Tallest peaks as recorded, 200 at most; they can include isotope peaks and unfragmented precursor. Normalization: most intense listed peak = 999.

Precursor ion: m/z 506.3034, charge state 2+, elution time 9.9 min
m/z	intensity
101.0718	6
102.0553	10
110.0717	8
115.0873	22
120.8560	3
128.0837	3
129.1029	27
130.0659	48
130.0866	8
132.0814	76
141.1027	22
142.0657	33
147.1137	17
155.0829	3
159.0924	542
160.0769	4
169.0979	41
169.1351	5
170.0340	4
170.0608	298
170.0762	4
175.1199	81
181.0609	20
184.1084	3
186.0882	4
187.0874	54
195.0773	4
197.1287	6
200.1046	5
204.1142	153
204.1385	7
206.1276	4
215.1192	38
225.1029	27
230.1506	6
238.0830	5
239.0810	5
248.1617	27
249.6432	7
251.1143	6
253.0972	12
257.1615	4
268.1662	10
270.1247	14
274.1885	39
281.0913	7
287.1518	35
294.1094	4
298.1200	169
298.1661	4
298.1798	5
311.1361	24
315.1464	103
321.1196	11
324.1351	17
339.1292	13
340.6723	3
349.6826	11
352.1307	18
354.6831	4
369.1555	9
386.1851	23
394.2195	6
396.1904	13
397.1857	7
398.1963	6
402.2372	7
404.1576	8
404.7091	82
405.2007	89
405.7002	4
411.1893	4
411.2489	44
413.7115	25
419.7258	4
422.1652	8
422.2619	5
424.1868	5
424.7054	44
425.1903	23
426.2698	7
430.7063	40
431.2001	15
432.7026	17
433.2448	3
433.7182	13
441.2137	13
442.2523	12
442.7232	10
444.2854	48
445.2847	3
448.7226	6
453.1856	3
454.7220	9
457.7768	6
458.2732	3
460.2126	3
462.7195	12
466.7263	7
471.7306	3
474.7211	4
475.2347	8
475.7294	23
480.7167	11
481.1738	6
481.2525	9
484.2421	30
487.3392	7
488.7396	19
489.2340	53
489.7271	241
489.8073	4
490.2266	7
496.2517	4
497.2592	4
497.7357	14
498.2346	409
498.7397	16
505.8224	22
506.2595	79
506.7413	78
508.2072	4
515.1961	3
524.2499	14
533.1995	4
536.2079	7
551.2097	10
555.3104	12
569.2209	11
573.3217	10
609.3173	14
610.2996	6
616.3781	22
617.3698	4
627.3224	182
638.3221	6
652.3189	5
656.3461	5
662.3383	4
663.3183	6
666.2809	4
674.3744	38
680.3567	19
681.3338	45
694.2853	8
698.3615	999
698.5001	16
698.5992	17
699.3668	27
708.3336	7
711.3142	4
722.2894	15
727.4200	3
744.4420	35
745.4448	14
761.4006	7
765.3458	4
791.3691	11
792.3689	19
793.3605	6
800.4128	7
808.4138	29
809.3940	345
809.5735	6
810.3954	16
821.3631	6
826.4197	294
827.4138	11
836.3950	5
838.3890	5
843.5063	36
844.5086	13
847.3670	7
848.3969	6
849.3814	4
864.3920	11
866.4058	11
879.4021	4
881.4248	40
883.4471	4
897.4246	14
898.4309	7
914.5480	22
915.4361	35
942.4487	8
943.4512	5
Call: PAVQEAIRK
Confidence: 0.45
Other candidates: -
Precursor neutral mass: 1010.592 Da
Labelled peaks: 101.07 (immonium Q), 102.06 (immonium E), 129.10 (y1-H2O), 130.09 (y1-NH3), 141.10 (a2), 147.11 (y1), 169.10 (b2), 268.17 (b3), 422.26 (y7^2), 433.24 (b8^2), 457.78 (y8^2), 487.34 (y4), 616.38 (y5), 727.42 (y6-NH3), 744.44 (y6), 745.44 (y6 13C), 843.51 (y7), 844.51 (y7 13C), 914.55 (y8)

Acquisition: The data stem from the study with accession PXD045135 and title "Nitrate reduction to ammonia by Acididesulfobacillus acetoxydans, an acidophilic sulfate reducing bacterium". Material from Acididesulfobacillus acetoxydans was analysed. Experimental condition: strain: DSM 29876; material: cells; medium: anoxic basal medium with glycerol and yeast extract; time: mid-exponential phase; treatment: sulfate as electron acceptor (20 mM sulfate). The protease here was trypsin. Setup: Orbitrap Exploris 480, HCD.